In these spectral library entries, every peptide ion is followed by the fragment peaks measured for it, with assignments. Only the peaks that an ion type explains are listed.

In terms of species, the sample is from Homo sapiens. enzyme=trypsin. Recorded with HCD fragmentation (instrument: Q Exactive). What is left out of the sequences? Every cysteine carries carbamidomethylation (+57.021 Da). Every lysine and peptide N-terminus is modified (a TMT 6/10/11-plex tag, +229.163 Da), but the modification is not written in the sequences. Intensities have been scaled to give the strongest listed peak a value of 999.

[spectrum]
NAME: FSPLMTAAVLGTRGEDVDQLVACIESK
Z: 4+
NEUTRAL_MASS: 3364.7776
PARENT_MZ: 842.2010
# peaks
    133.043 [57] <imm C(cam)>
    230.170 [346] <intact tag>
    232.075 [106] <internal AC>
    244.093 [84] <internal DQ>
    349.244 [36] <a1>
    376.276 [353] <y1>
    377.239 [111] <b1>
    463.308 [691] <y2>
    464.271 [202] <b2>
    574.338 [114] <y3-H2O>
    592.350 [999] <y3>
    674.407 [249] <b4>
    705.435 [405] <y4>
    787.951 [89] <b13^2>
    805.449 [164] <b5>
    865.465 [341] <y5>
    880.983 [99] <b15^2>
    881.483 [137] <b15^2 M+1>
    888.485 [43] <b6-H2O>
    906.499 [63] <b6>
    936.502 [500] <y6>
    938.496 [442] <b16^2>
    977.534 [71] <b7>
    988.029 [131] <b17^2>
    1035.569 [122] <y7>
    1045.542 [632] <b18^2>
    1048.570 [145] <b8>
    1109.572 [604] <b19^2>
    1147.637 [93] <b9>
    1166.114 [167] <b20^2>
    1215.650 [82] <b21^2>
    1251.162 [41] <b22^2>
ID confidence: 0.99

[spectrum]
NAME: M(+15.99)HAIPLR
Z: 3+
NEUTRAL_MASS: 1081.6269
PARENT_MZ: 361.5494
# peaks
    158.092 [81] <y1-NH3>
    175.119 [698] <y1>
    183.149 [184] <internal IP-CO>
    193.132 [105] <y3^2>
    211.145 [93] <internal IP>
    230.170 [330] <intact tag>
    257.636 [527] <b2^2>
    271.176 [88] <y2-NH3>
    288.203 [107] <y2>
    293.155 [80] <b3^2>
    367.245 [88] <y3-H2O>
    368.229 [176] <y3-NH3>
    377.205 [162] <b1>
    385.256 [999] <y3>
    398.220 [22] <b5^2>
    450.266 [512] <b2-CH4SO>
    481.313 [16] <y4-NH3>
    486.270 [79] <a2>
    498.340 [236] <y4>
    514.265 [399] <b2>
    521.303 [254] <b3-CH4SO>
    569.377 [138] <y5>
    585.302 [72] <b3>
ID confidence: 0.99

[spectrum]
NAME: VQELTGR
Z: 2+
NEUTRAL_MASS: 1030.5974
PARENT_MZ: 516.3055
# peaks
    158.092 [290] <y1-NH3>
    159.076 [31] <internal TG>
    175.119 [389] <y1>
    215.113 [152] <y2-NH3>
    230.170 [999] <intact tag>
    232.140 [43] <y2>
    258.108 [90] <internal QE>
    301.243 [200] <a1>
    316.161 [185] <y3-NH3>
    329.239 [412] <b1>
    333.186 [51] <y3>
    446.272 [370] <y4>
    457.298 [428] <b2>
    507.303 [53] <p-H2O^2>
    558.345 [332] <a3>
    575.315 [83] <y5>
    586.339 [954] <b3>
    671.432 [51] <a4>
    686.345 [161] <y6-NH3>
    699.425 [356] <b4>
    703.370 [239] <y6>
    800.473 [87] <b5>
ID confidence: 0.99

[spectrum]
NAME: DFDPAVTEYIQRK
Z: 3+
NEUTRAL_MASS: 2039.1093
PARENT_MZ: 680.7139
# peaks
    120.081 [62] <imm F>
    136.076 [151] <imm Y>
    169.097 [139] <internal PA>
    230.170 [662] <intact tag>
    345.197 [246] <b1>
    376.275 [611] <y1>
    468.795 [184] <y5^2>
    492.265 [70] <b2>
    515.348 [72] <y2-NH3>
    607.292 [999] <b3>
    643.409 [135] <y3-NH3>
    717.419 [806] <y10^2>
    747.386 [75] <a5>
    756.492 [86] <y4-NH3>
    775.382 [295] <b5>
    874.453 [91] <b6>
    919.556 [57] <y5-NH3>
    936.585 [66] <y5>
    1104.537 [91] <b8>
    1149.644 [54] <y7-NH3>
    1166.671 [126] <y7>
    1265.745 [64] <y8>
    1433.821 [72] <y10>
ID confidence: 0.90